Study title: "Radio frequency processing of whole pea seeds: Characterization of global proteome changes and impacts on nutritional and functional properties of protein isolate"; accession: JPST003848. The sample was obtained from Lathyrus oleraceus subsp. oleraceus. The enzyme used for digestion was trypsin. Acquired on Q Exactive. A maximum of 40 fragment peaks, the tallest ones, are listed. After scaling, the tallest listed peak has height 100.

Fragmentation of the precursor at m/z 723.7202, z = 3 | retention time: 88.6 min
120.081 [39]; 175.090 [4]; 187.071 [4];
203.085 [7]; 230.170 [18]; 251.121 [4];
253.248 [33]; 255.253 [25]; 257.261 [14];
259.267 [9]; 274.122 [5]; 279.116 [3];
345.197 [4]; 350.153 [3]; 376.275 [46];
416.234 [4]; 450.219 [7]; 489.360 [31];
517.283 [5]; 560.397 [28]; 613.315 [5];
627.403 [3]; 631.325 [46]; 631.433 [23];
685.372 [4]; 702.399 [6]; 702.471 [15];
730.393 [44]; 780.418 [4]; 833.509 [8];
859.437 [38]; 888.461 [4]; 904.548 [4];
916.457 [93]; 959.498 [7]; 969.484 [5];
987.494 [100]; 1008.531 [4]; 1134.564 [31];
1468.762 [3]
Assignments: 120.081 is immonium F, 175.090 is int MA-CO, 187.071 is int EG, 203.085 is int MA, 230.170 is whole tag, 251.121 is int FM-CO, 274.122 is int AMA, 279.116 is int FM, 345.197 is b1, 350.153 is int AFM, 376.275 is y1, 416.234 is b2, 489.360 is y2, 517.283 is b3, 560.397 is y3, 613.315 is b4-H2O, 631.325 is b4, 631.433 is y4, 702.399 is a5, 702.471 is y5, 730.393 is b5, 833.509 is y6, 859.437 is b6, 888.461 is a7, 904.548 is y7, 916.457 is b7, 959.498 is a8, 969.484 is b8-H2O, 987.494 is b8, 1134.564 is b9
Interpretation: (+229.16)-DATNVEGAFMAMAAAIK(+229.16), 0.99
Elemental formula: C89[13C]8H159N21[15N]2O28S2 | Monoisotopic mass: 2168.1375 Da | Precursor error: +0.6 ppm | Matched intensity: 86% | Backbone bonds with an ion: 16 of 16 | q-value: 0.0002 | Protein: Ras- protein RABD2a (KIW84_046334, A0A9D5AYG3) | Residues: 155-171 | Species: Pisum sativum | Measured neutral mass: 2168.139 Da | Residues whose order the peaks leave open: none